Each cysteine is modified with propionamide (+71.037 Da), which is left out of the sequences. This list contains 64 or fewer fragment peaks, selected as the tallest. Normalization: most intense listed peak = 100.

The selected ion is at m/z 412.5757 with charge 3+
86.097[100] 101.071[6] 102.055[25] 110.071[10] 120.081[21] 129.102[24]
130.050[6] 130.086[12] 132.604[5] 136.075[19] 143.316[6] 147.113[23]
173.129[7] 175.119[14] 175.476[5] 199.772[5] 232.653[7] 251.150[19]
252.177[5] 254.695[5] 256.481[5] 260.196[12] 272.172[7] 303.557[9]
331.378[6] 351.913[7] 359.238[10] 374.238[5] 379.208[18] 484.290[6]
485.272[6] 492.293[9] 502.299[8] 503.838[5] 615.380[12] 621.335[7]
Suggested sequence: IHQLELQNIK (confidence 0.99)
Elemental formula: C55H94N16O16; Error: +1.5 ppm; Share of listed intensity explained: 66%; Bonds covered: 8 of 9; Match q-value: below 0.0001; Protein match: A-kinase anchoring protein 9 (AKAP9, A0A3Q1MK49); Residues: 1315-1324; Taxon: Bos taurus; Measured neutral mass: 1234.705 Da
Fragment matches:
- imm(L/I), 86.097
- imm(Q), 101.071
- imm(E), 102.055
- imm(H), 110.071
- y1-H2O, 129.102
- y1-NH3, 130.086
- y1, 147.113
- b2, 251.150
- y2, 260.196
- y3, 374.238
- b3, 379.208
- y4-H2O, 484.290
- y4-NH3, 485.272
- b4, 492.293
- y4, 502.299
- y5, 615.380
- b5, 621.335

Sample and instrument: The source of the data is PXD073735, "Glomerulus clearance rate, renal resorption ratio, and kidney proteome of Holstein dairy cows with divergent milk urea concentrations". Organism: Bos taurus. Peptides were produced with trypsin as the protease. Acquisition was done on Q Exactive HF.